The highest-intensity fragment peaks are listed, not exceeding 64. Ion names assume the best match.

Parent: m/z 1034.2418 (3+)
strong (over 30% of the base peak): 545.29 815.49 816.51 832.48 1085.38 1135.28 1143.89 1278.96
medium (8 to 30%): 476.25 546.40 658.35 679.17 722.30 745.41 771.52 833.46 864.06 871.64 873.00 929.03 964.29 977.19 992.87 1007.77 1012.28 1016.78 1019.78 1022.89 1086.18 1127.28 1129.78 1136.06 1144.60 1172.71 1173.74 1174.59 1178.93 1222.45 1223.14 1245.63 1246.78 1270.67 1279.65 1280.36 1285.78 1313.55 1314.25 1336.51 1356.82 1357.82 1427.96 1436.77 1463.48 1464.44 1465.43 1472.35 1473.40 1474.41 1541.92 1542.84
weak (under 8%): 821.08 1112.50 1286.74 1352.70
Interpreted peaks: {"y4": 476.25, "y7": 815.49, "y8": 1172.71, "y9": 1285.78, "y10": 1356.82, "y11": 1427.96, "y12": 1541.92, "y13++": 821.08, "y14++": 871.64, "y16++": 964.29, "y19++": 1135.28, "y20++": 1178.93, "y21++": 1222.45, "y22++": 1278.96, "y23++": 1336.51, "b3": 545.29, "b4": 658.35, "b5": 745.41, "b6": 832.48, "b10": 1245.63, "b15++": 873.00, "b18++": 1143.89, "b21++": 1313.55, "b15-H2O++": 864.06, "y12++ or b13-H2O++": 771.52, "y15++ or y24+++": 929.03, "b3 M+1": 546.40, "y7 M+1": 816.51, "b6 M+1": 833.46, "y8 M+1": 1173.74, "b10 M+1": 1246.78, "y9 M+1": 1286.74, "y10 M+1": 1357.82, "y12 M+1": 1542.84}
Peptide call: [+229.1629]-SLDLSSPNMANTVNAALK[+229.1629]PLETLSR
Certainty: 0.99
Modified residues: a TMT 6/10/11-plex tag on the N-terminus and a TMT 6/10/11-plex tag on K18; Elemental formula: C128[13C]8H232N34[15N]2O43S; Precursor mass error: +1.0 ppm; Matched intensity: 65%; Precursor neutral mass: 3099.704 Da; Cleavage: one end was not made by the enzyme

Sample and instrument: Taxon: Homo sapiens. Sample conditions: fraction: 2. Proteolysis: trypsin. Peptides were fragmented with CID and the spectra were recorded on Orbitrap Fusion Lumos. Low-resolution MS/MS; allow 0.5 m/z on fragment masses.